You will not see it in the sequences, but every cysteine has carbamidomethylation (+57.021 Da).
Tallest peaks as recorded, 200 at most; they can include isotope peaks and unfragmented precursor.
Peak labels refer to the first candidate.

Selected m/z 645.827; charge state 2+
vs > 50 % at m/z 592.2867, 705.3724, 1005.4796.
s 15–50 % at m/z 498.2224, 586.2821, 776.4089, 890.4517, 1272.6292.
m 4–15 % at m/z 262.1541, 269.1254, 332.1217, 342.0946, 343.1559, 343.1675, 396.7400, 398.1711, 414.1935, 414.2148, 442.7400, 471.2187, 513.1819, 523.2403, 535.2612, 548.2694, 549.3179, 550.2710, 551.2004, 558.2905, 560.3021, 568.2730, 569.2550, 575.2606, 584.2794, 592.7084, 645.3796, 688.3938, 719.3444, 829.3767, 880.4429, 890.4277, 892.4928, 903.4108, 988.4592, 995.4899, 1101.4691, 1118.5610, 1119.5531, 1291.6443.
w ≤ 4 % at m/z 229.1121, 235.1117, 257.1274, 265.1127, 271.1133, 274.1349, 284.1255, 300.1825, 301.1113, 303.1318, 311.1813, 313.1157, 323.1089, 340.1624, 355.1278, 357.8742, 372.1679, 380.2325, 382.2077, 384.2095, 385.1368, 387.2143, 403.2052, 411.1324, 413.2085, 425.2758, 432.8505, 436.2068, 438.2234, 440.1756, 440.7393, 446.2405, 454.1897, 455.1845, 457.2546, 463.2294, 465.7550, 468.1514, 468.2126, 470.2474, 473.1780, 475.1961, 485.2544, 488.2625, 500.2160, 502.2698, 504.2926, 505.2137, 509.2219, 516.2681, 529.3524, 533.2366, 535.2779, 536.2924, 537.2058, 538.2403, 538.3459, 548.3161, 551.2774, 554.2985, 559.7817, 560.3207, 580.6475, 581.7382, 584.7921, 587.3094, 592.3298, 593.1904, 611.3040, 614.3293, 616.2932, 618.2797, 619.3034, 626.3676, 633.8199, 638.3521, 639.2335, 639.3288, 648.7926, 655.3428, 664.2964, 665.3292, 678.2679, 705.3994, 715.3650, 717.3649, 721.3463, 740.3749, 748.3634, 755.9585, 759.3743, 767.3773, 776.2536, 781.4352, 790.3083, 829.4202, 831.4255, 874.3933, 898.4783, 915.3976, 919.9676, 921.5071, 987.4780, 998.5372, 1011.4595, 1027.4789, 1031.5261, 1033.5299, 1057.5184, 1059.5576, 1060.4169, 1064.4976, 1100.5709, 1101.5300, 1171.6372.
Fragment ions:
y2+ 262.1541
y4+ 535.2612
y5+ 592.2867
y6+ 705.3724
y7+ 776.4089
y8+ 890.4517
y9+ 1005.4796
y10+ 1118.5610
y10++ 559.7817
b6+ 586.2821
y5-NH3+ 575.2606
y7-NH3+ 759.3743
y9-H2O+ 987.4780
y9-NH3+ 988.4592
y10-NH3+ 1101.5300
b5-NH3+ 498.2224
b6-H2O+ 568.2730
b6-NH3+ 569.2550
a6+ 558.2905
What it could be:
1. TALDNAIGCISR | very high
Intensity explained: 47%; Bond coverage: 8 of 11; Organism: Schizosaccharomyces pombe; Observed mass: 1289.639 Da; Order not shown by the fragments: T1-A2, C9-I10, S11-R12

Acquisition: The sample material stems from Schizosaccharomyces pombe 927. Sample conditions: material: mitochondria; extract: anti-cMyc immunoprecipitate. The protein sample was treated with trypsin for digestion. MS/MS acquired on timsTOF Pro.